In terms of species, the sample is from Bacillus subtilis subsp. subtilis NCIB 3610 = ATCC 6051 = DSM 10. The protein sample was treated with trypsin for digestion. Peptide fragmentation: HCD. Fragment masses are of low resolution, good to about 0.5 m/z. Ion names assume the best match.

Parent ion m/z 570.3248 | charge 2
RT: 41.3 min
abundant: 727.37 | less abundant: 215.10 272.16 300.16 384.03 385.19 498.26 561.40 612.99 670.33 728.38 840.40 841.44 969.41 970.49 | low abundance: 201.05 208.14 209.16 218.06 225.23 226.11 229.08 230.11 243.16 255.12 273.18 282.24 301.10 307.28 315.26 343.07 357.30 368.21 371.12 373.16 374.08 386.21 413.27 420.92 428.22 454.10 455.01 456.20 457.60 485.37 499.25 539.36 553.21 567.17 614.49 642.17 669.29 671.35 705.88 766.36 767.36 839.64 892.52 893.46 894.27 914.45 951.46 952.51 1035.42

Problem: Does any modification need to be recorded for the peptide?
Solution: The answer is no.

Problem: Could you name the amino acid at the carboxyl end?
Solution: R, arginine.

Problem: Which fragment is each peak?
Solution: 727.37 is y7, 300.16 is b3, 840.40 is y8, 969.41 is y9, 272.16 is y2, 728.38 is y7 iso1, 670.33 is y6, 561.40 is p-H2O^2, 498.26 is y4, 385.19 is y3, 841.44 is y8 iso1, 970.49 is y9 iso1, 255.12 is y2-NH3, 671.35 is y6 iso1, 951.46 is y9-H2O, 413.27 is b4, 386.21 is y3 iso1, 642.17 is b7

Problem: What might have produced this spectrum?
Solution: AVEIGGDIIPR (very strong)